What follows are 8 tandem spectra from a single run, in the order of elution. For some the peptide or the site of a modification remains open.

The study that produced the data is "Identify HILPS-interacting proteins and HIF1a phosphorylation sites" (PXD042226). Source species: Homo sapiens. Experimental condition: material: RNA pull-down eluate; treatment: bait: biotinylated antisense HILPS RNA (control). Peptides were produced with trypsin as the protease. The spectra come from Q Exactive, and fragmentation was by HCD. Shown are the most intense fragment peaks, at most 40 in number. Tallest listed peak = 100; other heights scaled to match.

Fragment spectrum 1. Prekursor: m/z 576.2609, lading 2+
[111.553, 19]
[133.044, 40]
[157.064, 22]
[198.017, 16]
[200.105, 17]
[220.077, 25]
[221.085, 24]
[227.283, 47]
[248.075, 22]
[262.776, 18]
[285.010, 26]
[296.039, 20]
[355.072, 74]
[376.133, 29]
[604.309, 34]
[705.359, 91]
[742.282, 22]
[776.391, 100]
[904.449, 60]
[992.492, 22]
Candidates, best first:
  C[+57.0215]SQATSVNER [probable, 90%]
Ions assigned: 133.044 = a1, 200.105 = internal QA, 220.077 = a2, 248.075 = b2, 376.133 = b3, 604.309 = y5, 705.359 = y6, 776.391 = y7, 904.449 = y8

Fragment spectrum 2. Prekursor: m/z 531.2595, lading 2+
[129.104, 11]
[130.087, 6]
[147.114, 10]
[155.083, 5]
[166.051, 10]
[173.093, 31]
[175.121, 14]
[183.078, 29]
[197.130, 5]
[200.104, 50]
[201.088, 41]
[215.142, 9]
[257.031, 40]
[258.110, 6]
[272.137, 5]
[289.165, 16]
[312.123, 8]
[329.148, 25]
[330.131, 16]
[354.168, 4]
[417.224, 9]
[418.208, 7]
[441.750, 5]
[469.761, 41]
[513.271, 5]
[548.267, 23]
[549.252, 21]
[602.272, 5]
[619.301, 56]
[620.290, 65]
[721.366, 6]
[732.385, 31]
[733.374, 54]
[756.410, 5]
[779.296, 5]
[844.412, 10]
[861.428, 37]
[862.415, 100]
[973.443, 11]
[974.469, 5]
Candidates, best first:
  AQEIAMQ[+0.9840]NR [probable, 95%]
Ions assigned: 175.121 = y1, 183.078 = b2-NH3, 200.104 = b2, 258.110 = internal QE, 272.137 = y2-NH3, 289.165 = y2, 312.123 = b3-NH3, 329.148 = b3, 418.208 = y3, 513.271 = b5, 549.252 = y4, 620.290 = y5, 733.374 = y6, 844.412 = y7-H2O, 862.415 = y7, 973.443 = y8-NH3

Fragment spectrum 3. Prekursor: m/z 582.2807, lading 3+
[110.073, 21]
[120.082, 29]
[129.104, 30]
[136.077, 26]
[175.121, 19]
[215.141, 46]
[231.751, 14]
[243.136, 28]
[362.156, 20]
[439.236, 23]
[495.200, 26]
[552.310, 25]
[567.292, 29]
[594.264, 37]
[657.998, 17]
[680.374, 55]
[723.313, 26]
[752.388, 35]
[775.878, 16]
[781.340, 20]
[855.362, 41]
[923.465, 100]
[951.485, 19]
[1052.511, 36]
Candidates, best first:
  [+57.0215]-GHENVEAAQAEYIEK [outside chance, 35%]
  GHE[+57.0215]NVEAAQAEYIEK [outside chance, 20%]
  GH[+57.0215]ENVEAAQAEYIEK [outside chance, 20%]
Ions assigned for the first candidate: 110.073 = immonium H, 129.104 = y1-H2O, 136.077 = immonium Y, 362.156 = b6++, 495.200 = b4, 552.310 = y4, 567.292 = y10-H2O++, 594.264 = b5, 723.313 = b6, 752.388 = y6, 951.485 = y8

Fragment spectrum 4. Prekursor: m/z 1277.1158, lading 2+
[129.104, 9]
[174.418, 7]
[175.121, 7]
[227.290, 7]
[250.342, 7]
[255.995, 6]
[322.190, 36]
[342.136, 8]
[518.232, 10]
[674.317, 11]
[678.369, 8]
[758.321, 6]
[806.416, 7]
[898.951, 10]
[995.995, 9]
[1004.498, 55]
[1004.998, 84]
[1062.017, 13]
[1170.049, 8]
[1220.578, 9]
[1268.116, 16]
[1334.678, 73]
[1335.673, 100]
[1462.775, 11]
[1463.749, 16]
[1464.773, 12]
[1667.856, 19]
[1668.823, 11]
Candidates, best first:
  ITSENPDEGFKPSSGTVQELN[+0.9840]FR [favoured, 70%]
  ITSENPDEGFKPSSGTVQ[+0.9840]ELNFR [outside chance, 10%]
Ions assigned for the first candidate: 175.121 = y1, 322.190 = y2, 342.136 = internal PDE, 674.317 = internal PDEGFK, 898.951 = y16++, 995.995 = y18-H2O++, 1004.998 = y18++, 1062.017 = y19++, 1170.049 = y21++, 1220.578 = y22++, 1268.116 = precursor-H2O++, 1335.673 = y12, 1463.749 = y13, 1667.856 = y15

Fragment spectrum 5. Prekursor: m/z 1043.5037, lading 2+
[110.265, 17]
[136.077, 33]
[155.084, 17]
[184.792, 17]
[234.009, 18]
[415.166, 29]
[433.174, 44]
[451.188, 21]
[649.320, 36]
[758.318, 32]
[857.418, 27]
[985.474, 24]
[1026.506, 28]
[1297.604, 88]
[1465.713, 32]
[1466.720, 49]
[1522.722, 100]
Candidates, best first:
  EAYSIGPAPSQQSYLSMEK [probable, 90%]
Ions assigned: 136.077 = immonium Y, 155.084 = internal GP, 433.174 = b4-H2O, 451.188 = b4, 649.320 = y11++, 857.418 = y7, 985.474 = y8, 1297.604 = y11, 1465.713 = y13, 1466.720 = y13 M+1, 1522.722 = y14

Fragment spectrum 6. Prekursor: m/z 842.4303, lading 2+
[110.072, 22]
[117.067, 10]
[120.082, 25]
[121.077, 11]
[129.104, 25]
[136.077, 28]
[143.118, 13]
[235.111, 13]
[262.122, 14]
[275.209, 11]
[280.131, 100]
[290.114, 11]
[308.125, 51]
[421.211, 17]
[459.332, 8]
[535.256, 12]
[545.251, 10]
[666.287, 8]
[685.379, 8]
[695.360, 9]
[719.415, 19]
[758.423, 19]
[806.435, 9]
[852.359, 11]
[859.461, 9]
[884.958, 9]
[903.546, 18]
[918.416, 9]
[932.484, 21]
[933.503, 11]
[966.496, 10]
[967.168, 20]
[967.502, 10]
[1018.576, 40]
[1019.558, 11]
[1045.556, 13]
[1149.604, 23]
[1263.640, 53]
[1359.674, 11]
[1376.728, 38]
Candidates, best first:
  [+57.0215]-SYLNMDAIMEAIKK [favoured, 70%]
Ions assigned: 117.067 = a1, 129.104 = y1-H2O, 136.077 = immonium Y, 275.209 = y2, 280.131 = a2, 290.114 = b2-H2O, 308.125 = b2, 421.211 = b3, 459.332 = y4, 535.256 = b4, 666.287 = b5, 719.415 = y6, 852.359 = b7, 903.546 = y8, 1018.576 = y9, 1149.604 = y10, 1263.640 = y11, 1376.728 = y12

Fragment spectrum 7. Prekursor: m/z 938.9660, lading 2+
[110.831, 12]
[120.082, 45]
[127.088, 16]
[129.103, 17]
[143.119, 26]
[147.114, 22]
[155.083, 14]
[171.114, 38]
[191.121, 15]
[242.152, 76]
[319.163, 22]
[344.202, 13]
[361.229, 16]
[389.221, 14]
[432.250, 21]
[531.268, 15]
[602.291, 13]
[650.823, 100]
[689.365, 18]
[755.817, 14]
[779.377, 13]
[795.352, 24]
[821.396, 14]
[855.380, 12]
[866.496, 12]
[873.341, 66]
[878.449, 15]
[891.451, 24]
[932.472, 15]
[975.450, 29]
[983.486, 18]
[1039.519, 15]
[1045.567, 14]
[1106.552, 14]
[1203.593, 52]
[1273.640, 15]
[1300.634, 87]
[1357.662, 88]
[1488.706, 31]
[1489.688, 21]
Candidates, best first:
  GIAFMGPPSQAMWALGDK [secure, 99%]
Ions assigned: 120.082 = immonium F, 127.088 = internal GP-CO, 129.103 = y1-H2O, 143.119 = a2, 147.114 = y1, 155.083 = internal GP, 171.114 = b2, 242.152 = b3, 319.163 = y3, 361.229 = a4, 389.221 = b4, 432.250 = y4, 602.291 = y11++, 650.823 = y12++, 689.365 = y6, 891.451 = y8, 1039.519 = b11-H2O, 1106.552 = y10, 1203.593 = y11, 1300.634 = y12, 1357.662 = y13, 1488.706 = y14

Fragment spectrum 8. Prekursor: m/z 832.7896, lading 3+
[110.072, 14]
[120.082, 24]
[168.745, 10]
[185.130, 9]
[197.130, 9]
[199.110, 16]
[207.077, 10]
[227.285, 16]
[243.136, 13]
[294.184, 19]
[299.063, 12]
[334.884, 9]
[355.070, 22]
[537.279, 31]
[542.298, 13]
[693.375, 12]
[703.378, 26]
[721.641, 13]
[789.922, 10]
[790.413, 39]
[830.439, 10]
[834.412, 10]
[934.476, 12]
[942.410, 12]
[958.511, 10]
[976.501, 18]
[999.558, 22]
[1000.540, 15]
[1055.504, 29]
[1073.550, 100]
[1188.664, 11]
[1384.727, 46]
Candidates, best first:
  IASSIVAQTAGIPTLPWSGSGLRVD [probable, 90%]
Ions assigned: 185.130 = b2, 199.110 = internal PT, 537.279 = y10++, 542.298 = y5-NH3, 703.378 = y7, 790.413 = y8, 976.501 = y9, 999.558 = b11, 1073.550 = y10, 1384.727 = y13